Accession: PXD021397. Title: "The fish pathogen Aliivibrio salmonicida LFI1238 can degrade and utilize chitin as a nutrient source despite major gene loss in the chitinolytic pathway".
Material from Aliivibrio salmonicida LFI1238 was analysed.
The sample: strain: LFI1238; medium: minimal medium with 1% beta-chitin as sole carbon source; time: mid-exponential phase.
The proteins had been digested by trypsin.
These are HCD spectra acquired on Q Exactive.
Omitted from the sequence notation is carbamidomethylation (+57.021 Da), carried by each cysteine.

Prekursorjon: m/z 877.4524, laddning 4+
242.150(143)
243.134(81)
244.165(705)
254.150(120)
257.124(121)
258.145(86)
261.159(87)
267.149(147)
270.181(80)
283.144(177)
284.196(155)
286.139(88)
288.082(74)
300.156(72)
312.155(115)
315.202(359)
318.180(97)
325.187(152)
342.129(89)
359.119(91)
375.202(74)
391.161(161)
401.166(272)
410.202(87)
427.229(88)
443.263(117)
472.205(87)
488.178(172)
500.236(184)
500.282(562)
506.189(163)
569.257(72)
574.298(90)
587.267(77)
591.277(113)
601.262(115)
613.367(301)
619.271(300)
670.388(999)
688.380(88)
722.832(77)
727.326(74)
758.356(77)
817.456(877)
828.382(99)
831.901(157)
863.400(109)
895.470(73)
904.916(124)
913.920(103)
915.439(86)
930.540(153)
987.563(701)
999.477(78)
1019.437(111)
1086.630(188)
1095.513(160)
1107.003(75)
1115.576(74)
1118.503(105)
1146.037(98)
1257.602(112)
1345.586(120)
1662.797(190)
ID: FAGDDLPSTDVSASVAMADKLDTLVGIFGIGQAPK
Posterior probability: 90%
PTMs: none
Calculated monoisotopic mass: 3505.7651 Da
Mass error: +4.4 ppm
Intensity explained: 68%
Source protein: Glycine--tRNA ligase beta subunit (glyS, B6EGT3)
Location: 437-471
Organism: Aliivibrio salmonicida
Observed mass: 3505.780 Da
Stretches of unproven order: F1-D4, P7-D10, S12-L24, P34-K35
Explained peaks:
m/z 244.17: y2
m/z 257.12: int. GQA
m/z 258.15: int. VSA
m/z 261.16: int. IF
m/z 270.18: int. LVG
m/z 286.14: int. PST
m/z 288.08: int. GDD
m/z 315.20: y3
m/z 318.18: int. GIF
m/z 359.12: int. AGDD
m/z 375.20: int. GIFG
m/z 391.16: b4
m/z 401.17: int. GDDL
m/z 443.26: y4
m/z 488.18: b5-H2O
m/z 500.24: int. PSTDV
m/z 500.28: y5
m/z 506.19: b5
m/z 587.27: int. PSTDVS
m/z 591.28: a6
m/z 601.26: b6-H2O
m/z 613.37: y6
m/z 619.27: b6
m/z 670.39: y7
m/z 817.46: y8
m/z 930.54: y9
m/z 987.56: y10
m/z 1019.44: b10
m/z 1086.63: y11
m/z 1118.50: b11
m/z 1345.59: b14-H2O